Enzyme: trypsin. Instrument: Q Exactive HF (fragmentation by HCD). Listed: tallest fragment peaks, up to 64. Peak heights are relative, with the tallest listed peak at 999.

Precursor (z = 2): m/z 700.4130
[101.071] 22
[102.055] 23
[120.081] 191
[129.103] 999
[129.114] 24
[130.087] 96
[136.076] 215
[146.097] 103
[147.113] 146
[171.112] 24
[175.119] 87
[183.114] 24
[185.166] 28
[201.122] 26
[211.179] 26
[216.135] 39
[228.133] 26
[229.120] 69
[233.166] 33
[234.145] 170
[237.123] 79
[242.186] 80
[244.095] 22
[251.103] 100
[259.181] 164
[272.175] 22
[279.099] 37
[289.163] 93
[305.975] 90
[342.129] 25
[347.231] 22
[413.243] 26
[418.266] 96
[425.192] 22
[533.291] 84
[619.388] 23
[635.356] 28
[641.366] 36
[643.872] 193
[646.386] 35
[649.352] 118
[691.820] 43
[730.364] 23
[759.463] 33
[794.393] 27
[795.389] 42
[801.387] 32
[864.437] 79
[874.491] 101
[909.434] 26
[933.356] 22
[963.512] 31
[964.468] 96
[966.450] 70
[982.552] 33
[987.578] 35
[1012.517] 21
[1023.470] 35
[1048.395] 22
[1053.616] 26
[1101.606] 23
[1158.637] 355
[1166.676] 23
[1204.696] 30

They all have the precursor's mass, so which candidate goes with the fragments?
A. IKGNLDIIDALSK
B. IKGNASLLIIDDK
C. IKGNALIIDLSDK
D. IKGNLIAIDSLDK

Result: A, IKGNLDIIDALSK. Matches among the b and y ions: 17 for A, 7 for B, 7 for C and 8 for D.

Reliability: secure, 99%
Fragment ions:
* 147.11 = y1
* 234.15 = y2
* 347.23 = y3
* 418.27 = y4
* 533.29 = y5
* 646.39 = y6
* 759.46 = y7
* 874.49 = y8
* 987.58 = y9
* 1101.61 = y10
* 1158.64 = y11
* 643.87 = y12 2+
* 242.19 = b2
* 413.24 = b4
* 641.37 = b6
* 982.55 = b9
* 1166.68 = b11
* 129.10 = y1-H2O
* 130.09 = y1-NH3
* 216.14 = y2-H2O
* 635.36 = y12-NH3 2+